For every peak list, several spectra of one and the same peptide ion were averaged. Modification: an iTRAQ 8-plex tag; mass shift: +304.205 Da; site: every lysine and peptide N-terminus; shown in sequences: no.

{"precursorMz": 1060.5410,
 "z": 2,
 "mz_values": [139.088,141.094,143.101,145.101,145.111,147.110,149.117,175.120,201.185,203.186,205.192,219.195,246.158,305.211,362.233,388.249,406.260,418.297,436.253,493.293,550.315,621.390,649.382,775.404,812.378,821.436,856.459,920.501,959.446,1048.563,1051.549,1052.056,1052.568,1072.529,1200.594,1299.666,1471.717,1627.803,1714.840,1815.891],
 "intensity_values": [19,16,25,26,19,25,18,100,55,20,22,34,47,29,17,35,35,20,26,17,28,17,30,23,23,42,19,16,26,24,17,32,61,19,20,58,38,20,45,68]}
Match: TSGVGDVQLFGSQYAMR (prob. 0.99)
Elemental formula: C85[13C]7H146N25[15N]O29S
Share of listed intensity explained: 57%
Protein's organism: Escherichia coli
Peak assignments: 175.120 -> y1, 305.211 -> whole tag, 406.260 -> b1, 493.293 -> b2, 550.315 -> b3, 621.390 -> a4, 649.382 -> b4, 812.378 -> y7, 821.436 -> b6, 920.501 -> b7, 959.446 -> y8, 1048.563 -> b8, 1051.549 -> precursor-H2O 2+, 1052.056 -> precursor-NH3 2+, 1052.568 -> precursor-NH3 2+ isotope, 1072.529 -> y9, 1200.594 -> y10, 1299.666 -> y11, 1471.717 -> y13, 1627.803 -> y15, 1714.840 -> y16

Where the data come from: Source species: Escherichia coli. The method of fragmentation was HCD.